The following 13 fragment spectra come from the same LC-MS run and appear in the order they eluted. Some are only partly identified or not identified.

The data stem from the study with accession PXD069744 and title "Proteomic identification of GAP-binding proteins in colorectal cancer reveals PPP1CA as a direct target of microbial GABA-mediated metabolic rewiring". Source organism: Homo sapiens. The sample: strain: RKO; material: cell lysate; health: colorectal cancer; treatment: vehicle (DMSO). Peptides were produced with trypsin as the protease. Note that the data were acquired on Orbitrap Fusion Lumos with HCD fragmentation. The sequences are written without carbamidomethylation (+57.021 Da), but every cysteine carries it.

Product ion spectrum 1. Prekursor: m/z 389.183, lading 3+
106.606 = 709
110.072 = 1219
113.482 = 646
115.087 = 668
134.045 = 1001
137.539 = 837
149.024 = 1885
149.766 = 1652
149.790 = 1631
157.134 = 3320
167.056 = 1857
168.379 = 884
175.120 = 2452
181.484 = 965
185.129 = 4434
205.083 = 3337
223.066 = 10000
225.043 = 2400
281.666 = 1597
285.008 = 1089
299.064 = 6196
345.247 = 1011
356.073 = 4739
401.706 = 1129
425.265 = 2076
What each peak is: none made
Suggested sequence: not identified

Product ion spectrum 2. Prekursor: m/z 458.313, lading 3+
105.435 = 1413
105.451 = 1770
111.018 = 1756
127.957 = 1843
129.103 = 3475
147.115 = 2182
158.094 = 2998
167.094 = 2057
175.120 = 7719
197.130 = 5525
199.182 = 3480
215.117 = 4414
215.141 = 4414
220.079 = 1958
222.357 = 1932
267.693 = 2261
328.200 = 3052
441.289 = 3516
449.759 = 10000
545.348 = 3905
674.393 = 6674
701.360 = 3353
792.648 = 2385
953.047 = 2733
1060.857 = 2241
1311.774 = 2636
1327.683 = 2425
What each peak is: none made
Suggested sequence: no confident match

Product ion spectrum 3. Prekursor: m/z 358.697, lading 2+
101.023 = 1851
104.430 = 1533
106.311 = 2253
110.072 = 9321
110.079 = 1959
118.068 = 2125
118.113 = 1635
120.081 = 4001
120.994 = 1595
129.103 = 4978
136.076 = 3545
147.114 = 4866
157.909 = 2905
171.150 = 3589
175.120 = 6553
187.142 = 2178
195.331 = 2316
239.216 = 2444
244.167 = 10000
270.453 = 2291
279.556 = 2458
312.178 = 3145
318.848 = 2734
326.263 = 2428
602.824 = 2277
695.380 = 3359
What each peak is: none made
Suggested sequence: unassigned

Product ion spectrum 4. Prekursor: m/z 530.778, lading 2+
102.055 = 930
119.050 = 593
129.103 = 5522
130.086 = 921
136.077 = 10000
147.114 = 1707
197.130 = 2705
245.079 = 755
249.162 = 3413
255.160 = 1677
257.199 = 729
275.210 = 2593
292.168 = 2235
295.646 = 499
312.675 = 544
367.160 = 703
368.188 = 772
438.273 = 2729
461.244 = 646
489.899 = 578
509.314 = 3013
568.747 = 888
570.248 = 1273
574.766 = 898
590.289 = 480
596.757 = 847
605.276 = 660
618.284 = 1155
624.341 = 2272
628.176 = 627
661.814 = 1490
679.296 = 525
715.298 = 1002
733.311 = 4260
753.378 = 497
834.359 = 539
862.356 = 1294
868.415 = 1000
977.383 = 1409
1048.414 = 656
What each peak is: none made
Suggested sequence: none found

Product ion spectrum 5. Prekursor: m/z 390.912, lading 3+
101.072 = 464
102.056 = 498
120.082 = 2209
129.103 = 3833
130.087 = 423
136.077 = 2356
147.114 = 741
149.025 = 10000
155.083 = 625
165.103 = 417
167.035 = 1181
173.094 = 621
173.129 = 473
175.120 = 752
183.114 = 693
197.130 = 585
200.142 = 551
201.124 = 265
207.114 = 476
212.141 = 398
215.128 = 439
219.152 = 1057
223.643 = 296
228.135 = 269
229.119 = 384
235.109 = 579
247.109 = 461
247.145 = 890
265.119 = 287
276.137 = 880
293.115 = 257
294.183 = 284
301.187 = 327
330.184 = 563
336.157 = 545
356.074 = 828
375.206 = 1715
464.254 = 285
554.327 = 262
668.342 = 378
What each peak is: none made
Suggested sequence: no reliable match

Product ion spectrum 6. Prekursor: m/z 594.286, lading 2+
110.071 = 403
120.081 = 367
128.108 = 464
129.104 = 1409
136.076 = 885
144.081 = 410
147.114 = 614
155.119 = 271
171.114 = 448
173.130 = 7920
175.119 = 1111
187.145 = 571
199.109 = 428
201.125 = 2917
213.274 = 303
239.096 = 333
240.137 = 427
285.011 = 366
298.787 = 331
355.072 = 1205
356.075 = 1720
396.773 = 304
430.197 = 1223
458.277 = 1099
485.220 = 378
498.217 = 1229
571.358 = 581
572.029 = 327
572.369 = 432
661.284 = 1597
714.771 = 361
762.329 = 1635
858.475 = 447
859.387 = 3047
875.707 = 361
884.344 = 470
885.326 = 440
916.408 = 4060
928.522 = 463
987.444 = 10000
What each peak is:
y1 175.12
y3 498.22
y4 661.28
y5 762.33
y6 859.39
y6++ 430.20
y7 916.41
y8 987.44
b2 201.13
y8-H2O++ 485.22
a2 173.13
internal VA 171.11
internal PT 199.11
imm Y 136.08
Suggested sequence: TVAGPTYYCR (99%)
Mods: only the fixed ones; Residues whose order the peaks leave open: T1-V2, Y8-C9

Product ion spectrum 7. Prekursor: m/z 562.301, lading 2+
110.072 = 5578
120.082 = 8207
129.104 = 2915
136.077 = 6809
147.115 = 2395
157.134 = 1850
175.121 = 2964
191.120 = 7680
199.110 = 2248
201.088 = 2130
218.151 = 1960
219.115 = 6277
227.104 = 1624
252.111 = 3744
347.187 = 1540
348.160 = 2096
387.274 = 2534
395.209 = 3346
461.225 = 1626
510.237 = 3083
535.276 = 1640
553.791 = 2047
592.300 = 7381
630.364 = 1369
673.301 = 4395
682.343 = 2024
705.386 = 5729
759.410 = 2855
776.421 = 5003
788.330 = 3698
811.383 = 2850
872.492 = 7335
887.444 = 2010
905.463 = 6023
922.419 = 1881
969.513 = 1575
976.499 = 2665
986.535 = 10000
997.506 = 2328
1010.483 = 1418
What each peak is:
y1 175.12
y3 387.27
y5 630.36
y6 759.41
y7 872.49
y8 986.54
b2 252.11
y8-NH3 969.51
b3-H2O 347.19
parent-NH3++ 553.79
imm H 110.07
Suggested sequence: HNLEQDLVR (99%)
Mods: none; Residues whose order the peaks leave open: Q5-D6, L7-V8

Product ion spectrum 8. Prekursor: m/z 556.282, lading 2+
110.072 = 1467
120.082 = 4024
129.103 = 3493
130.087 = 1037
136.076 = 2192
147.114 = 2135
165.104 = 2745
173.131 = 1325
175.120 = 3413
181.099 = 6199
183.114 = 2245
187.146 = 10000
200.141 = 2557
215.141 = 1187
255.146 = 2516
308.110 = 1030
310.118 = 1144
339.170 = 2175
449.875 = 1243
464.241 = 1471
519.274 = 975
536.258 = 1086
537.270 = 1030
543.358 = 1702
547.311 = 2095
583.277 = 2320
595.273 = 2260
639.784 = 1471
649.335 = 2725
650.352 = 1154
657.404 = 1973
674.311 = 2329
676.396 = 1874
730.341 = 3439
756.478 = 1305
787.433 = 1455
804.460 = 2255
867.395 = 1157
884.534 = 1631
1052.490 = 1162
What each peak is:
y1 147.11
y4 464.24
y6 676.40
y7 804.46
b2 308.11
y1-H2O 129.10
y1-NH3 130.09
y7-NH3 787.43
imm F 120.08
Suggested sequence: FCQLVTSEK (99%)
Mods: only the fixed ones; Residues whose order the peaks leave open: F1-C2, L4-V5, T6-E8

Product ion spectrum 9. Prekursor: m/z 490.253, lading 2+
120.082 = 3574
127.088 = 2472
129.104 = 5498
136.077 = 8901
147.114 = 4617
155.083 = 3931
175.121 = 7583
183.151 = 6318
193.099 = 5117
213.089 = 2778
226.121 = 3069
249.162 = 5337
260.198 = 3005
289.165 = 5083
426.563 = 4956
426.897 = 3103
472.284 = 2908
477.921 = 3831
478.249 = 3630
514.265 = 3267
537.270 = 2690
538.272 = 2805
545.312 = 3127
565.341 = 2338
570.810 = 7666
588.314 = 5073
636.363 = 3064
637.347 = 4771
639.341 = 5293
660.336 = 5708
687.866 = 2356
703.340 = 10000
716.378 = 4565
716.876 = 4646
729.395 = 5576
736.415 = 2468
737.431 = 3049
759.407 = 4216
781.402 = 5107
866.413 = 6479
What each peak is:
y1 175.12
y2 289.17
y5 588.31
y6 703.34
y7 866.41
a2 249.16
imm Y 136.08
Suggested sequence: IYDALDNR (90%)
Mods: none; Residues whose order the peaks leave open: A4-D6

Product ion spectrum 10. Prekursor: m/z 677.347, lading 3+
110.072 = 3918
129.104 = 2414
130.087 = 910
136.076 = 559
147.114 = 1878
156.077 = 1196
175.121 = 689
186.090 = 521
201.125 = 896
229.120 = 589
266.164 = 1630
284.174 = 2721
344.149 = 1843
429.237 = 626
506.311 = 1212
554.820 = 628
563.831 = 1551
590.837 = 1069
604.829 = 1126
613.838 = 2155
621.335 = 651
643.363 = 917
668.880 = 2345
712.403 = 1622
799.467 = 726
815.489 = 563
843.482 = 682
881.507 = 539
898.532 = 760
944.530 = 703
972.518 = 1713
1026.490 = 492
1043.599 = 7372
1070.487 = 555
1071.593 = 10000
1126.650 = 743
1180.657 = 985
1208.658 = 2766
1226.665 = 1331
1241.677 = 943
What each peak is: none made
Suggested sequence: unknown

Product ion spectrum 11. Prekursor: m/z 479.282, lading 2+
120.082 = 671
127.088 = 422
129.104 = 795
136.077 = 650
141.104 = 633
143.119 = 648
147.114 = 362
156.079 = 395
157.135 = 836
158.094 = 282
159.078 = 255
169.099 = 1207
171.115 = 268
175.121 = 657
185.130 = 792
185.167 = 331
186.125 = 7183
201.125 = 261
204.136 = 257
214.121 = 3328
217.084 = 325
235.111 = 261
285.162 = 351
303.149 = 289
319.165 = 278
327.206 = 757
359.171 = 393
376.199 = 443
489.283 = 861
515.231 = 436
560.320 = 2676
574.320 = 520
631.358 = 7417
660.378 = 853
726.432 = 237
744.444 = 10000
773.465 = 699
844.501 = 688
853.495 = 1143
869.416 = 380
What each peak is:
y1 175.12
y3 376.20
y4 489.28
y5 560.32
y6 631.36
y7 744.44
b2 214.12
b3 327.21
y1-NH3 158.09
y3-NH3 359.17
y7-H2O 726.43
a2 186.13
internal IA-CO 157.14
internal IA 185.13
Suggested sequence: NVIAALNSR (99%)
Mods: none; Residues whose order the peaks leave open: N1-V2, N7-S8

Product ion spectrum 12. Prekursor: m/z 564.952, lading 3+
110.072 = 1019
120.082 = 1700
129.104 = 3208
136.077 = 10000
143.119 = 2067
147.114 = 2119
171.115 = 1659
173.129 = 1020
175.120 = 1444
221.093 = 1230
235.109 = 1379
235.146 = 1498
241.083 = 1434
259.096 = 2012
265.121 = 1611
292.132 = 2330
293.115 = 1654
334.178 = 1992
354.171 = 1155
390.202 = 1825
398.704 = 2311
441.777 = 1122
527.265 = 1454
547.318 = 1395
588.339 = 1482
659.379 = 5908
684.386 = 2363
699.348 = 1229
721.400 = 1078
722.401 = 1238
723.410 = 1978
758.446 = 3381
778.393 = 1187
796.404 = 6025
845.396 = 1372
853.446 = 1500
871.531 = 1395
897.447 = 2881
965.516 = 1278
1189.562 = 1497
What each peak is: none made
Suggested sequence: unassigned

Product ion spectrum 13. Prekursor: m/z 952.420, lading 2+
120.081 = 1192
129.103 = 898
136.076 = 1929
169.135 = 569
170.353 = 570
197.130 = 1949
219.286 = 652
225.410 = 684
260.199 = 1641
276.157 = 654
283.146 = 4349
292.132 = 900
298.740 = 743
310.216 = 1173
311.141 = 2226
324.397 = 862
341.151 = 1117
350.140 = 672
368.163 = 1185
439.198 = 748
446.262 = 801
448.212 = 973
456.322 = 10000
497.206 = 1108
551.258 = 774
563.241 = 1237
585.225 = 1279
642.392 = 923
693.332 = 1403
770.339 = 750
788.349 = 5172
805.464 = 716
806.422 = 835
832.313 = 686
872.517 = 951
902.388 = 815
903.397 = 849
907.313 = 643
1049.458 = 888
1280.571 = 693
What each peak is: none made
Suggested sequence: unknown